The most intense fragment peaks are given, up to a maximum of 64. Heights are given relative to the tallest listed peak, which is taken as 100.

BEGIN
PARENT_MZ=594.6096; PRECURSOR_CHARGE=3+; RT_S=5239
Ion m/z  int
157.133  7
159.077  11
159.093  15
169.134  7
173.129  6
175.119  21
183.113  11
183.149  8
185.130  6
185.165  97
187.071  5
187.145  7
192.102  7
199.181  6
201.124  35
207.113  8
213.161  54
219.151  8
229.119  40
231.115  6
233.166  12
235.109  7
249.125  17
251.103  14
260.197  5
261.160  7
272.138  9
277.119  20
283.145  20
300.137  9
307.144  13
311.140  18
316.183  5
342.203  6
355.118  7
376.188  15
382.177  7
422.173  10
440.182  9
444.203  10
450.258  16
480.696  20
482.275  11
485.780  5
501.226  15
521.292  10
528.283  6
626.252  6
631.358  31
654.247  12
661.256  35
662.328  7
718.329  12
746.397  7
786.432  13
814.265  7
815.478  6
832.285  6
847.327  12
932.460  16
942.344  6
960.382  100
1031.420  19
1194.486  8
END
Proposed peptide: VLVEFYAP[+15.9949]WC[+57.0215]GHC[+57.0215]K - 50%; or VLVEFYAPW[+15.9949]C[+57.0215]GHC[+57.0215]K - 35%
Localization is not certain.
Precursor neutral mass: 1780.807 Da
Fragment matches for the leading candidate:
immonium W 159.09
a2 185.17
internal-VE-28 201.12
internal-YA-28 207.11
b2 213.16
internal-VE 229.12
internal-YA 235.11
internal-EF-28 249.13
internal-P[+15.9949]W-28 272.14
internal-EF 277.12
internal-FY-28 283.15
internal-P[+15.9949]W 300.14
y2 307.14
internal-FY 311.14
internal-LVE 342.20
internal-C[+57.0215]GH 355.12
internal-VEF 376.19
internal-FYA 382.18
internal-EFY-18 422.17
internal-EFY 440.18
y3 444.20
y7^2 480.70
y4 501.23
internal-P[+15.9949]WC[+57.0215]GH 654.25
y5 661.26
y6 847.33
y7 960.38
y8 1031.42
y9 1194.49

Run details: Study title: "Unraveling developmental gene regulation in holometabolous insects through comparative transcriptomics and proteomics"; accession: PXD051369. The sample was sourced from Bombyx mori. Sample details: material: whole animal; time: pupa, day 3 post-pupation; stage: pupa. The protein sample was treated with trypsin for digestion. Instrument used: Orbitrap Exploris 480. Fragmentation used: HCD.